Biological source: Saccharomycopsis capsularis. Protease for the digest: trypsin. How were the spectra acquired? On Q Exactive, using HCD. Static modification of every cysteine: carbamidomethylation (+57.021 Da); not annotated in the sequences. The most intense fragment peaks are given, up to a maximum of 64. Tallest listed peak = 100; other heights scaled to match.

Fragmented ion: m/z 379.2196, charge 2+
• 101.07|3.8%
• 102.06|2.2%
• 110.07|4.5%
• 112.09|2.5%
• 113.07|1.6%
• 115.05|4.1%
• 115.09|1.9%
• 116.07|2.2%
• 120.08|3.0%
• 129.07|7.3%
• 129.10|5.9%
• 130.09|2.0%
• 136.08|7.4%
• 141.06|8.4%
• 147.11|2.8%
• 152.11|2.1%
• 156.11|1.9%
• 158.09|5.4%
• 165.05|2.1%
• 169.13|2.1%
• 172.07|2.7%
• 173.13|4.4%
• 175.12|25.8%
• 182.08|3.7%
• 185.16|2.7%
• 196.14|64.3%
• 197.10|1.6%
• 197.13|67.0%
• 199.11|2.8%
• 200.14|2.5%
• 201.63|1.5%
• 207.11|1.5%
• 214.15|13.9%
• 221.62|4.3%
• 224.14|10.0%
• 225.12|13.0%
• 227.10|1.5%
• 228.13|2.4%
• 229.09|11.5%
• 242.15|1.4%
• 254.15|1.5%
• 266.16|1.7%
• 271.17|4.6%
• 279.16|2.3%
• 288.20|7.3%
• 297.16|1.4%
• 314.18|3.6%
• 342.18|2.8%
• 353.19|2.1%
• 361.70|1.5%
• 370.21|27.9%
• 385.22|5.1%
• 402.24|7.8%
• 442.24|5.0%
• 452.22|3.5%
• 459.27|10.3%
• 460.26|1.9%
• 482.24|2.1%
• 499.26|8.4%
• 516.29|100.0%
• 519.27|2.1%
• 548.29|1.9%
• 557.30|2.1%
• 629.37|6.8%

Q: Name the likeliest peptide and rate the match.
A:
  QLGGNLR | very high, 99%

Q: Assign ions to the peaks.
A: 516.29 [y_5]; 370.21 [prec-18^2]; 175.12 [y_1]; 214.15 [a_2]; 225.12 [b_2-17]; 229.09 [int. GGN]; 459.27 [y_4]; 224.14 [b_2-18]; 499.26 [y_5-17]; 402.24 [y_3]; 288.20 [y_2]; 629.37 [y_6]; 158.09 [y_1-17]; 385.22 [y_3-17]; 442.24 [y_4-17]; 271.17 [a_3]; 221.62 [y_4-17^2]; 115.05 [int. GG]; 101.07 [a_1]; 452.22 [b_5-18]; 342.18 [int. LGGN]; 172.07 [int. GN]; 200.14 [int. NL-28]; 112.09 [imm(R-17)]; 228.13 [int. NL]; 242.15 [b_2]

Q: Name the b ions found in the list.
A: b2.

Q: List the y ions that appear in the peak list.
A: y1, y2, y3, y4, y5 and y6.